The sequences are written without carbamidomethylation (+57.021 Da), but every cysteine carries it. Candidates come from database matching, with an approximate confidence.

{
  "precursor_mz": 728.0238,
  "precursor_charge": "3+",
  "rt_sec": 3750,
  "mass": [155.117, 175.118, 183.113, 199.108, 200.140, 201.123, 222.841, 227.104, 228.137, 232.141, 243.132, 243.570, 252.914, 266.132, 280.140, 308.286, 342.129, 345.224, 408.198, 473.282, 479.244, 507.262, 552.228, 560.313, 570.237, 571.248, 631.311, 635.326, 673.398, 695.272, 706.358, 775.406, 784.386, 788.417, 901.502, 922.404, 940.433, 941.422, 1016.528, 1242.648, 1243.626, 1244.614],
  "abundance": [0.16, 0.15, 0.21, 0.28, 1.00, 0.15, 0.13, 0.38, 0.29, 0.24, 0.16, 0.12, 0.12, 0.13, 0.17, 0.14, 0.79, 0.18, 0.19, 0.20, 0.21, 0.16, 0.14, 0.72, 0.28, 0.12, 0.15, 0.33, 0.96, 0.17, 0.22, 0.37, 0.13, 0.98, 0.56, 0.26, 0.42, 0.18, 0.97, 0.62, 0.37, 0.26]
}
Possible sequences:
#1 NIAAHQASM(+15.99)PEDLDLSQIGR, probability 0.99
Mods: oxidation on M9; Calculated mass: 2181.0484 Da; Mass error: +0.5 ppm; Share of listed intensity explained: 78%; Bonds covered: 14 of 19; Observed mass: 2181.050 Da
Marked peaks:
y1 175.118
LS-H2O internal 183.113
PE-CO internal 199.108
a2 200.140
LS internal 201.123
PE internal 227.104
b2 228.137
y2 232.141
AAH internal 280.140
PED internal 342.129
y3 345.224
AAHQ internal 408.198
y4 473.282
b5 507.262
y5 560.313
PEDLD internal 570.237
b6 635.326
y6 673.398
b7 706.358
y7 788.417
y8 901.502
b9-H2O 922.404
b9 940.433
y9 1016.528
y11 1242.648

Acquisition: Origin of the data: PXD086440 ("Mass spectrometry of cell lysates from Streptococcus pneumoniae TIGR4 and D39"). The study's record names Streptococcus pneumoniae TIGR4 and Streptococcus pneumoniae D39. Digested with trypsin. Acquired on Q Exactive HF.